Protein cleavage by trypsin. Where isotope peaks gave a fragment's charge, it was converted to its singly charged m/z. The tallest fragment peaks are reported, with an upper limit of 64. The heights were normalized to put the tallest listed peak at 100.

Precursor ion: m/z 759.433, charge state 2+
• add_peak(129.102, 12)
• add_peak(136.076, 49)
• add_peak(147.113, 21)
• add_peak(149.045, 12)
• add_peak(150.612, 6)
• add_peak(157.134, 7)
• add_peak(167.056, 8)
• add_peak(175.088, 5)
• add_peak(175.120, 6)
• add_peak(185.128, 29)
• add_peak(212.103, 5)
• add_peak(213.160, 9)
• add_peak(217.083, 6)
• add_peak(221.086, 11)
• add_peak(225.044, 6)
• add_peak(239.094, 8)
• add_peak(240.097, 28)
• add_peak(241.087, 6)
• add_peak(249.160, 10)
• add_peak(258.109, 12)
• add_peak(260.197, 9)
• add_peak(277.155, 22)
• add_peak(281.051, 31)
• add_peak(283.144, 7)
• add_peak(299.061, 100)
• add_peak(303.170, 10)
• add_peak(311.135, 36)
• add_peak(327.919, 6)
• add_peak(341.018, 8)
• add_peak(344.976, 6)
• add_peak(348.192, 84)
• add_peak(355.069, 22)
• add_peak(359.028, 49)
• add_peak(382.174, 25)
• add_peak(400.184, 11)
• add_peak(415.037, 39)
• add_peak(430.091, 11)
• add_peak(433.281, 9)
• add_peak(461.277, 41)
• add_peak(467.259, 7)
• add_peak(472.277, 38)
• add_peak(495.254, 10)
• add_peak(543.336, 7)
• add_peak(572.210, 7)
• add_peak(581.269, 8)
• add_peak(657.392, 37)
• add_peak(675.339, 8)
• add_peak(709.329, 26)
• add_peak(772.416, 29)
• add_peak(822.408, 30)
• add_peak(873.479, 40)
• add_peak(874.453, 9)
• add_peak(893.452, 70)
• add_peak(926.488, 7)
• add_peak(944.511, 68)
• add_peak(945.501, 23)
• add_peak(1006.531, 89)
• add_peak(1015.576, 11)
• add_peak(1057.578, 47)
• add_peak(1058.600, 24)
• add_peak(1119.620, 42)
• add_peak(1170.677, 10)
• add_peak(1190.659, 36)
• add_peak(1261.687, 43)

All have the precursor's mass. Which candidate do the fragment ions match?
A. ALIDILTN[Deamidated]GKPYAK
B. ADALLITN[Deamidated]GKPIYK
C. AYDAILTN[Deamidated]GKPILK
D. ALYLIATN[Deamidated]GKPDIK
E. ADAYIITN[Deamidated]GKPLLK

Chosen: D (ALYLIATN[Deamidated]GKPDIK).

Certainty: 90%
Peak annotations:
m/z 129.102: y1-18
m/z 136.076: imm. Y
m/z 147.113: y1
m/z 157.134: a2
m/z 185.128: b2
m/z 260.197: y2
m/z 348.192: b3
m/z 433.281: a4
m/z 461.277: b4
m/z 472.277: y4
m/z 657.392: y6
m/z 772.416: y7
m/z 873.479: y8
m/z 926.488: y9-18
m/z 944.511: y9
m/z 1057.578: y10
m/z 1170.677: y11